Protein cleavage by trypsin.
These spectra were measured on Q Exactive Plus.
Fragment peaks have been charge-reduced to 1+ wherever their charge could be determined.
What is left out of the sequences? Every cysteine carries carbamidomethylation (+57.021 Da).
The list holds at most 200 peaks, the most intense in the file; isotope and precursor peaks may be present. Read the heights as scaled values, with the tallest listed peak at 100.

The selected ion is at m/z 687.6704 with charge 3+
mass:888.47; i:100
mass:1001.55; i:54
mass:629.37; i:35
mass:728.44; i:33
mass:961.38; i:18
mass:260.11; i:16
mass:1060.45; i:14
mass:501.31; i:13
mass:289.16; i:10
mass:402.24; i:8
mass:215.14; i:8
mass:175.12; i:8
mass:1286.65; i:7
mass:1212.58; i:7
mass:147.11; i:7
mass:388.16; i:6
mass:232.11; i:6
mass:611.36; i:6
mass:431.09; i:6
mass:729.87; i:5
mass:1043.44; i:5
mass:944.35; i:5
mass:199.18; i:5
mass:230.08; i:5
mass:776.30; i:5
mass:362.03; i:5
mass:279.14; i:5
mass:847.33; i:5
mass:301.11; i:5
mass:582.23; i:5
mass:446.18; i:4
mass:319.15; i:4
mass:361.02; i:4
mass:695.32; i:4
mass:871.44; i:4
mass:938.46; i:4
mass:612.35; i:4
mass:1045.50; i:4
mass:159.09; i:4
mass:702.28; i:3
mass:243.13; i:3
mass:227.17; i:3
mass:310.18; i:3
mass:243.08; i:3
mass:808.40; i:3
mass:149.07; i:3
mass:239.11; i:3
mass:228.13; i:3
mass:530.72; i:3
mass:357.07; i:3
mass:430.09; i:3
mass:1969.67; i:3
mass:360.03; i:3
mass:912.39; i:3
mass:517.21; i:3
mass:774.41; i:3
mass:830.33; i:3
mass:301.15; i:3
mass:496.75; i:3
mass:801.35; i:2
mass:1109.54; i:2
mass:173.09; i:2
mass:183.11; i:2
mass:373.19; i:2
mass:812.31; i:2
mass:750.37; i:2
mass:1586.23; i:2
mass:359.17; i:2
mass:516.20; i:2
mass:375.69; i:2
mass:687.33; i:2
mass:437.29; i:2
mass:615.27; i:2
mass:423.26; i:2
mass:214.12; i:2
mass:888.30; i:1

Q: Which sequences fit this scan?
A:
1) MQWTNDANVLCVQVLNR 0.99

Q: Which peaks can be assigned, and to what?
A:
immonium W 159.09
y1+ 175.12
NV internal 214.12
VQ internal 228.13
ND internal 230.08
a2+ 232.11
b2-NH3+ 243.08
b2+ 260.11
y2+ 289.16
NDA internal 301.11
CVQ internal 388.16
y3+ 402.24
b3+ 446.18
y4+ 501.31
y5+ 629.37
y6+ 728.44
b6+ 776.30
b7+ 847.33
y7-NH3+ 871.44
y7+ 888.47
b8-NH3+ 944.35
b8+ 961.38
y8+ 1001.55
b9+ 1060.45